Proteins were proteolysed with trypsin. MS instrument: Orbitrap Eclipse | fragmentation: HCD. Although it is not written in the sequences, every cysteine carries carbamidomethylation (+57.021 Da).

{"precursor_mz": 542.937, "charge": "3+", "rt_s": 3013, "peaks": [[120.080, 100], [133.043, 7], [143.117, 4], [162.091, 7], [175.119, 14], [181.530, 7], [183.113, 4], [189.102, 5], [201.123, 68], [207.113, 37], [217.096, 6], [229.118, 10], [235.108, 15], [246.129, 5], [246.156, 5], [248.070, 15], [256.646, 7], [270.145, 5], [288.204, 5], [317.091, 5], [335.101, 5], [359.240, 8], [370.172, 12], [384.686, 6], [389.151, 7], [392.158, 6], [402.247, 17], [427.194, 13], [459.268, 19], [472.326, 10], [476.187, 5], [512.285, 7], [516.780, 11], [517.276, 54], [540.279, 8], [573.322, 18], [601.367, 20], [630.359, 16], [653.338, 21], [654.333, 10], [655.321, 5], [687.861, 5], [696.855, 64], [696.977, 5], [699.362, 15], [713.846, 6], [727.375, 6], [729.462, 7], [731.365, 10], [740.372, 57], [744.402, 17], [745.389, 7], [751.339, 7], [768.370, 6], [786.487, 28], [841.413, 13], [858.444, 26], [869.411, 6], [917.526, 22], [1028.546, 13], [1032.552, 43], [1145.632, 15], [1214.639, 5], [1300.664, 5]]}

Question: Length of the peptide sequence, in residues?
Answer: 14 residues in total.

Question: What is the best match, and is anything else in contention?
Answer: FSSCIDMGKELLAR - near certain

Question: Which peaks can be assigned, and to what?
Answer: {"F immonium": 120.080, "C(cam) immonium": 133.043, "y1": 175.119, "int(ID-CO)": 201.123, "a2": 207.113, "b2-H2O": 217.096, "int(ID)": 229.118, "b2": 235.108, "y2": 246.156, "int(SC)": 248.070, "int(SSC-H2O)": 317.091, "int(SSC)": 335.101, "y3": 359.240, "int(CID)": 389.151, "y8(2+)": 459.268, "y4": 472.326, "y9(2+)": 516.780, "y10(2+)": 573.322, "y5": 601.367, "y11(2+)": 653.338, "y12(2+)": 696.855, "y6": 729.462, "y13-H2O(2+)": 731.365, "y13(2+)": 740.372, "y7": 786.487, "y8": 917.526, "y9": 1032.552, "y10": 1145.632}

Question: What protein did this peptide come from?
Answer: Spectrin beta chain, non-erythrocytic 2 (SPTBN2, O15020), residues 1963 to 1976.